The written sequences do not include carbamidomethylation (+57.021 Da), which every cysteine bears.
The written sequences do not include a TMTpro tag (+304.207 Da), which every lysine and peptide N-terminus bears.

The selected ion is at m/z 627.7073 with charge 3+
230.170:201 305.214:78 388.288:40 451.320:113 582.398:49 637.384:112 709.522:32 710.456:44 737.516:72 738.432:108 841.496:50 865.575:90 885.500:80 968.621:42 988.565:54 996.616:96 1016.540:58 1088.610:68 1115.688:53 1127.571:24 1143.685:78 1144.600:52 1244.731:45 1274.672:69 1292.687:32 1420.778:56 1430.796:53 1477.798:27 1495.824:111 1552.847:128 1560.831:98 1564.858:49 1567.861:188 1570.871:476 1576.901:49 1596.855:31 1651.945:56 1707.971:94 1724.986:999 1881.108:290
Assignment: KQMFTGEK
Conf.: high
PTMs: only the fixed ones | Precursor mass error: -0.6 ppm | Bond coverage: 6 of 7 | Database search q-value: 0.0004
Peak annotations: 451.320 y1 +K | 637.384 y3 +GE | 738.432 y4 +T | 885.500 y5 +F | 1016.540 y6 +M | 1144.600 y7 +Q | 737.516 b1 +K | 865.575 b2 +Q | 996.616 b3 +M | 1143.685 b4 +F | 1244.731 b5 +T | 1430.796 b7 +GE | 1127.571 y7-NH3 | 709.522 a1 | 968.621 a3 | 1115.688 a4 | 1881.108 parent | 305.214 whole tag

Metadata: Biological source: Python bivittatus. Experimental condition: material: heart ventricle tissue; mixed: pooled feeding timepoints (TMT multiplex). The digest was prepared with trypsin. The mass spectrometer used for acquisition was Q Exactive HF-X. Peaks come from MaxQuant's processed lists, in which most multiply charged fragments are given as 1+.